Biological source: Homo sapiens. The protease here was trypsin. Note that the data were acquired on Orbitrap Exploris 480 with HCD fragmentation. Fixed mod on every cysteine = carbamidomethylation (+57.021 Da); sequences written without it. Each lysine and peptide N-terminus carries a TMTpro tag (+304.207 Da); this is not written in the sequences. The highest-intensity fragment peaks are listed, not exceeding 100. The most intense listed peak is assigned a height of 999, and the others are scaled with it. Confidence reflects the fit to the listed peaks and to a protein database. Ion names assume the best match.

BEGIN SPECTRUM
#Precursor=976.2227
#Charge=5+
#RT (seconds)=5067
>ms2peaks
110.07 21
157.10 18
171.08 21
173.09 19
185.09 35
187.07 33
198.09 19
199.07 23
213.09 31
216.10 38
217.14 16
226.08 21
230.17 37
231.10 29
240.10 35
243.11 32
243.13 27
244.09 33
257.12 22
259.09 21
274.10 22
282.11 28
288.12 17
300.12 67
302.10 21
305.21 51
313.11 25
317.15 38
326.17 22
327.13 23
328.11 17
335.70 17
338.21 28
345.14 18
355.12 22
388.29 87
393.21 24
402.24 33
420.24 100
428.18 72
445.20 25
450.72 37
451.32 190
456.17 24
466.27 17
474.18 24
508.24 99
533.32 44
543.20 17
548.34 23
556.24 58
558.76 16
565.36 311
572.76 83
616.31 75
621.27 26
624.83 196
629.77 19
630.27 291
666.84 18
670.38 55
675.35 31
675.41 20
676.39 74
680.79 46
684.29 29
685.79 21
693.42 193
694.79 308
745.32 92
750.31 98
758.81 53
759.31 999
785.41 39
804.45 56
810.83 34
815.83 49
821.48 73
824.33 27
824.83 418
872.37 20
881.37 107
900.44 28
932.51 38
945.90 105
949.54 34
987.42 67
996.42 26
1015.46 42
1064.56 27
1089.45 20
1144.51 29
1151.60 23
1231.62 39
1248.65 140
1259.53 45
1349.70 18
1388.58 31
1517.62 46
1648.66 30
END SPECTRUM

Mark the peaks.
451.32 → y1+
565.36 → y2+
693.42 → y3+
821.48 → y4+
949.54 → y5+
1064.56 → y6+
1151.60 → y7+
1248.65 → y8+
624.83 → y8++
1349.70 → y9+
675.35 → y9++
420.24 → b1+
533.32 → b2+
670.38 → b3+
335.70 → b3++
785.41 → b4+
393.21 → b4++
900.44 → b5+
450.72 → b5++
1015.46 → b6+
508.24 → b6++
1144.51 → b7+
572.76 → b7++
1259.53 → b8+
630.27 → b8++
1388.58 → b9+
694.79 → b9++
1517.62 → b10+
759.31 → b10++
1648.66 → b11+
824.83 → b11++
881.37 → b12++
945.90 → b13++
996.42 → b14++
1089.45 → b16++
548.34 → y2-NH3+
675.41 → y3-H2O+
676.39 → y3-NH3+
804.45 → y4-NH3+
932.51 → y5-NH3+
1231.62 → y8-NH3+
616.31 → y8-NH3++
666.84 → y9-NH3++
621.27 → b8-H2O++
685.79 → b9-H2O++
750.31 → b10-H2O++
815.83 → b11-H2O++
872.37 → b12-H2O++
987.42 → b14-H2O++
157.10 → internal PS-CO
173.09 → internal TA
185.09 → internal PS
187.07 → internal AD
198.09 → internal NT-H2O
213.09 → internal ET-H2O
216.10 → internal NT
231.10 → internal ET
243.11 → internal NQ
243.13 → internal LE
244.09 → internal DQ
257.12 → internal QQ
259.09 → internal EE
274.10 → internal GES
282.11 → internal PSD-H2O
288.12 → internal TAD
300.12 → internal PSD
302.10 → internal DGE
327.13 → internal NTE-H2O
345.14 → internal NTE
428.18 → internal PSDQ
474.18 → internal NTEE
556.24 → internal PSDQQ
684.29 → internal PSDQQQ
110.07 → immonium H
305.21 → cleaved tag

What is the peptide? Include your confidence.
1. DLHDDDEDEEMLETADGESMNTEESNQGSTPSDQQQNK - 0.99

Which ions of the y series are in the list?
y1, y2, y3, y4, y5, y6, y7, y8 and y9.

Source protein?
Protein phosphatase inhibitor 2 family member B (PPP1R2B, Q6NXS1), residues 164 to 201 (not unique: other genes encoding it, 1).

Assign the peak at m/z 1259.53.
Identity of m/z 1259.53: b8+ - the first 8 residues (DLHDDDED), charge 1+.